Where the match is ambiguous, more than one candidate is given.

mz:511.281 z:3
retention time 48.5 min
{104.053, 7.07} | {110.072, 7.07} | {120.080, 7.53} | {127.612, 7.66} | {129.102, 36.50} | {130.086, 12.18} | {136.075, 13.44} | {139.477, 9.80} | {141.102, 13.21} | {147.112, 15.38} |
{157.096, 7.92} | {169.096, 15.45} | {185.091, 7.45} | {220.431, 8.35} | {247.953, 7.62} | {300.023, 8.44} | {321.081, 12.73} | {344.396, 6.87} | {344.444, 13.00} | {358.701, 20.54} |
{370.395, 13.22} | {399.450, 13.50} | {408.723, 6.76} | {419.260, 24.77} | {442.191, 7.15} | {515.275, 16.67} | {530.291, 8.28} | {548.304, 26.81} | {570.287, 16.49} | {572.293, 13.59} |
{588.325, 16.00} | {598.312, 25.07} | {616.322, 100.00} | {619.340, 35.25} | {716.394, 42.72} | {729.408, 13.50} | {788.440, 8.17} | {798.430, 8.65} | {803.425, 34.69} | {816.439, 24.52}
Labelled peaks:
147.112 → y1 +K
419.260 → y4 +GSK
548.304 → y5 +E
619.340 → y6 +A
716.394 → y7 +P
358.701 → y7^2+
803.425 → y8 +S
515.275 → b4
616.322 → b5 +T
729.408 → b6 +L
816.439 → b7 +S
408.723 → b7^2+
129.102 → y1-H2O
130.086 → y1-NH3
530.291 → y5-H2O
598.312 → b5-H2O
798.430 → b7-H2O
588.325 → a5
788.440 → a7
141.102 → int. PA-CO
157.096 → int. SP-CO
169.096 → int. PA
185.091 → int. SP
442.191 → int. PAEGS
570.287 → int. PAEGSK
104.053 → imm(M)
Peptide: MRLNTLSPAEGSKK - 99%
Modifications: none | Monoisotopic mass: 1530.8188 Da | Protein match: Large ribosomal subunit protein uL15 (rplO, P66072) | Order not shown by the fragments: M1-N4, G11-K13

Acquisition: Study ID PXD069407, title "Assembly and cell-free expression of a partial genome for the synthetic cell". The sample: material: cell-free expression reaction (PURE system); time: 16 h at 37 °C; extract: tryptic digest. Enzymatic digestion was performed using trypsin. Instrument | Q Exactive.